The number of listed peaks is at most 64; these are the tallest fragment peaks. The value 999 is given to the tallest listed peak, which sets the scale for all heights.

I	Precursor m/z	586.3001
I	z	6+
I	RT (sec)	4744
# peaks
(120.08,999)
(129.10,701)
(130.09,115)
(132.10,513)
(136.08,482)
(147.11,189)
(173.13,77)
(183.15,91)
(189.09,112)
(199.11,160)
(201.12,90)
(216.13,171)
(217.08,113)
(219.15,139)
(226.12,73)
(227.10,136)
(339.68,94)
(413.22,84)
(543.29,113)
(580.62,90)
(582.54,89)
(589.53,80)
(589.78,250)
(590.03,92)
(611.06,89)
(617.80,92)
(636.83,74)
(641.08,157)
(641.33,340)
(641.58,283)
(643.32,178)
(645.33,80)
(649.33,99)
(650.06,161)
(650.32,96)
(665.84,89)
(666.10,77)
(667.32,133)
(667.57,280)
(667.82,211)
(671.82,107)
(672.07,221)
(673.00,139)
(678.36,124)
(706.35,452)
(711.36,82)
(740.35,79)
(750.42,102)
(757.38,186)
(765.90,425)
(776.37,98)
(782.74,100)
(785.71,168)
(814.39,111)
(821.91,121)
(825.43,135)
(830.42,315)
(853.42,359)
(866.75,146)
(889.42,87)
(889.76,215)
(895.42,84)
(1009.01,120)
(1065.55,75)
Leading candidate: DLRGTYFVSESKISNDSNSLKETARGTYFVK, highly likely, 90%
Modified residues: none; Formula: C154H242N42O52; Calculated mass: 3511.7583 Da; Precursor error: -0.4 ppm; Intensity explained: 36%; Cleavages seen: 8 of 30; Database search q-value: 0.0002; Source protein: Kinesin-like protein KIF20B isoform X1 (LOC113499871, A0A7E5W7P1); Protein's organism: Trichoplusia ni; Observed mass: 3511.757 Da; Order not fixed by the main ion series: D1-T5, V8-S9, E10-K12, S14-N18, S19-V30
Explained peaks: 120.08: Imm-F | 129.10: y1-H2O | 130.09: y1-NH3 | 136.08: Imm-Y | 147.11: y1 | 201.12: a2 | 543.29: b5 | 673.00: y18+++ | 678.36: a6 | 706.35: b6 | 750.42: y13++ | 825.43: y22+++ | 853.42: b7 | 1009.01: y18++ | 1065.55: y19++

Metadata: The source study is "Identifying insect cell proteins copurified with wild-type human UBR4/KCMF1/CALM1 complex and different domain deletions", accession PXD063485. The sample was obtained from Trichoplusia ni. The sample: strain: High Five cells; material: purified recombinant human UBR4/KCMF1/CALM1 complex with copurified insect proteins; extract: HisTrap affinity and size-exclusion purification. The proteins were cleaved with Asp-N. The fragmentation method was HCD, and the measurements were made on Orbitrap Exploris 480.